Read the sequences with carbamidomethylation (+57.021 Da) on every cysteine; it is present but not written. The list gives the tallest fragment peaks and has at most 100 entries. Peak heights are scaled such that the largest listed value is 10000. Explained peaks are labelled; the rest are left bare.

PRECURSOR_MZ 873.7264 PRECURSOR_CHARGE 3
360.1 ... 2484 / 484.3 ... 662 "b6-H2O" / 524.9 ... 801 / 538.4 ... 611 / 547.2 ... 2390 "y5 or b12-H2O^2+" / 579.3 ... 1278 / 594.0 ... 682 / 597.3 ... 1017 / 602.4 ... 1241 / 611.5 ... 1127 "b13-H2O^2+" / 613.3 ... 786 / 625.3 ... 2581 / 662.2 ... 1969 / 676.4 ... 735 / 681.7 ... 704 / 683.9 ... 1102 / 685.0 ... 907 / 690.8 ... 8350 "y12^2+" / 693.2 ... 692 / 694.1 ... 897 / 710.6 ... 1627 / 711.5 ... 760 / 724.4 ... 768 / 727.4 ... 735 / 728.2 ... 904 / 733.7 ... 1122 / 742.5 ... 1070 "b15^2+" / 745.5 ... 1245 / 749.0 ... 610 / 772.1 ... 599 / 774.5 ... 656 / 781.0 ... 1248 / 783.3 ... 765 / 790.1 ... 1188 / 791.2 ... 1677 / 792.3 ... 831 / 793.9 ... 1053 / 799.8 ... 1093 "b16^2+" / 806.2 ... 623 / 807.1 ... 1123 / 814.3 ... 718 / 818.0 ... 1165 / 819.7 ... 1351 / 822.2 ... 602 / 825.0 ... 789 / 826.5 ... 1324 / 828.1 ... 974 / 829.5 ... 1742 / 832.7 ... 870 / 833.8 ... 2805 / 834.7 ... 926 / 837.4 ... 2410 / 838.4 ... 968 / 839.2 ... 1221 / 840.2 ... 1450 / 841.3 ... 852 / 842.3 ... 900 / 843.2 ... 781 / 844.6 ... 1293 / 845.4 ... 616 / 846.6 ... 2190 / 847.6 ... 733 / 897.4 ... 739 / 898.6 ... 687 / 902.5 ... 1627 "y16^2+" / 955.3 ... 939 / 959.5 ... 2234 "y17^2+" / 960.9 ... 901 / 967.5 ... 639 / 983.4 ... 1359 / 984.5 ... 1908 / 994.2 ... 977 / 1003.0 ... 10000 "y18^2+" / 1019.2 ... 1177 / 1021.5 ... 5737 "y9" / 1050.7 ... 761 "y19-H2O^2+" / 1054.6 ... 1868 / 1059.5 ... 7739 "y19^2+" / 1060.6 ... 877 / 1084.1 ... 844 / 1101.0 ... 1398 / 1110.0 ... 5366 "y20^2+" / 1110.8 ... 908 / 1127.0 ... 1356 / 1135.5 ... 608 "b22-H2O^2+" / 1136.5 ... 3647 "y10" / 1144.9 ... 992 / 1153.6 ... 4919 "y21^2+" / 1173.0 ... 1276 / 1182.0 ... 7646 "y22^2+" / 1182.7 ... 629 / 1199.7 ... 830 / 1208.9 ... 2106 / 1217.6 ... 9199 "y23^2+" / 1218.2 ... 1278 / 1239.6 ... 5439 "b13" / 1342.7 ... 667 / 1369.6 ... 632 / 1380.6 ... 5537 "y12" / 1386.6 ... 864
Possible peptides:
  GQAGSTISNSHAQPFDFPDDSQNAK - secure
Modifications: none | Theoretical neutral mass: 2618.1633 Da | Matched intensity: 49% | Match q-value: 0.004 | Observed mass: 2618.157 Da | Specificity: one end was not made by the enzyme | Residues the ladder does not order: G1-Q2, S10-Q13, P14-F15, F17-K25

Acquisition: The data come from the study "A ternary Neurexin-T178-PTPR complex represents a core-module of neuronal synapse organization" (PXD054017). Species listed for the study: Mus musculus and Rattus norvegicus. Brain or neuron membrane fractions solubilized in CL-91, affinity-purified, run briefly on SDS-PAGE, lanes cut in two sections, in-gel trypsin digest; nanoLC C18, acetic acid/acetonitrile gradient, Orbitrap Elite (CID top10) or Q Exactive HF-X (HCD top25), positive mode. Conditions of this sample: material: brain membrane fraction; treatment: affinity purification with anti-NXPH3; method: Orbitrap Elite, CID top10. The proteins were cleaved with trypsin. Fragmentation was carried out by CID. Expect fragment mass errors of up to 0.5 m/z.